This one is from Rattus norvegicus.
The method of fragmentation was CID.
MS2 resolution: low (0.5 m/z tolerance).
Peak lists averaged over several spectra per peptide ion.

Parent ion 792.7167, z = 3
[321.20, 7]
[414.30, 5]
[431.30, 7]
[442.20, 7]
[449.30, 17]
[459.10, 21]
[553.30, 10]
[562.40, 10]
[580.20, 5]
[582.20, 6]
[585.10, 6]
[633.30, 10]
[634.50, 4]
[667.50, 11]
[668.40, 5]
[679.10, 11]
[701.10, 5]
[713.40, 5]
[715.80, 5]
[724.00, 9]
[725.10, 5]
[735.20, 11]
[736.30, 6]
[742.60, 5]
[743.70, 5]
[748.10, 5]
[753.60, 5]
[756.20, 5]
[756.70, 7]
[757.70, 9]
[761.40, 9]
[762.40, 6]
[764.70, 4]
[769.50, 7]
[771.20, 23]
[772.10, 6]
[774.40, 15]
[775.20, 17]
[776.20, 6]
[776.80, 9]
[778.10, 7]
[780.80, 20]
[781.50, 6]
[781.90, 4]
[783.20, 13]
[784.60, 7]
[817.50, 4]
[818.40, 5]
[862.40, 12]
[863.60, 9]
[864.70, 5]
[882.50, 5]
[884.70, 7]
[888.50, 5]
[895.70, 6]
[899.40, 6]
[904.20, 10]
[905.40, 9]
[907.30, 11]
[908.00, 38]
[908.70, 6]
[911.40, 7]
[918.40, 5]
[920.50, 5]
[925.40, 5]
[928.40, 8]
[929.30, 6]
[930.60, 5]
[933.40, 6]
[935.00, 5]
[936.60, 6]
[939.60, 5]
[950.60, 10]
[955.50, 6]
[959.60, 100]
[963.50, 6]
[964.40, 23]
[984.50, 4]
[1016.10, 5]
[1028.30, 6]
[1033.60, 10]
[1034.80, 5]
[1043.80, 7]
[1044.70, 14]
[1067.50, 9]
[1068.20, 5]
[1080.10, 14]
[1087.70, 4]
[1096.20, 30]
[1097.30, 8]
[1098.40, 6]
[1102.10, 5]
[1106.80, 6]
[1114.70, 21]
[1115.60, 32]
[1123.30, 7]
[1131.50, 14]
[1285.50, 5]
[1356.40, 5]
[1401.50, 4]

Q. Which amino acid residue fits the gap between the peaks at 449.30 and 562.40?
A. The gap equals 113.10 and corresponds to leucine or isoleucine (L/I), which has a residue mass of 113.08.

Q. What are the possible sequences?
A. NACGIPCSALLQDDITQAIQCAK (prob. 0.99)

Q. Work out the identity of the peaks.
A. 321.20 -> y3, 449.30 -> y4, 562.40 -> y5, 633.30 -> y6, 761.40 -> y7, 862.40 -> y8, 667.50 -> y12^2, 724.00 -> y13^2, 780.80 -> y14^2, 959.60 -> y18^2, 1016.10 -> y19^2, 1044.70 -> y20^2, 1096.20 -> y21^2, 1131.50 -> y22^2, 459.10 -> b5, 1401.50 -> b14, 757.70 -> b15^2, 908.00 -> b18^2, 964.40 -> b19^2, 1080.10 -> b21^2, 1115.60 -> b22^2, 950.60 -> y18-H2O^2

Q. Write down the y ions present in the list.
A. y3, y4, y5, y6, y7, y8, y12, y13, y14, y18, y19, y20, y21 and y22.

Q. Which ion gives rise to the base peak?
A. The peak at m/z 959.60 is y18^2: the last 18 residues (PCSALLQDDITQAIQCAK), charge 2+.

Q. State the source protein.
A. Lysozyme C-1 (Lyz1, P00697), residues 93 to 115; number of other genes with the same peptide: 1.